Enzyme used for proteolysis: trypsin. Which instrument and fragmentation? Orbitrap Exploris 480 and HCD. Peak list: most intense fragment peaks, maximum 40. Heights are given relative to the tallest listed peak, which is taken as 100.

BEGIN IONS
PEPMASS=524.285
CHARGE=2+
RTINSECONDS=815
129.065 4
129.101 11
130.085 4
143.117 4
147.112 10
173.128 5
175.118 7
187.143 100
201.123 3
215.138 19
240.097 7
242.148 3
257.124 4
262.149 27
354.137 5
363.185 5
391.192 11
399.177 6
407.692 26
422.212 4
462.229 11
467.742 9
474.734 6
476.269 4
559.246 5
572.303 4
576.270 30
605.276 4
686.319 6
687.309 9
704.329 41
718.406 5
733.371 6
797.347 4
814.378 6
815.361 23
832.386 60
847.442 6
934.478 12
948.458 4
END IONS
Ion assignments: {"y8": 934.478, "y1-H2O": 129.101, "y1": 147.112, "y8++": 467.742, "y7": 847.442, "y6": 718.406, "a2": 173.128, "y3": 363.185, "y1-NH3": 130.085, "b5": 572.303, "y4": 476.269, "b2": 201.123}
Candidates:
* ISENKISEK - 0.90
Modifications: none
Elemental formula: C44H78N12O17
Calculated mass: 1046.5608 Da
Matched intensity: 15%
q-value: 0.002
Stretches of unproven order: N4-K5, S7-E8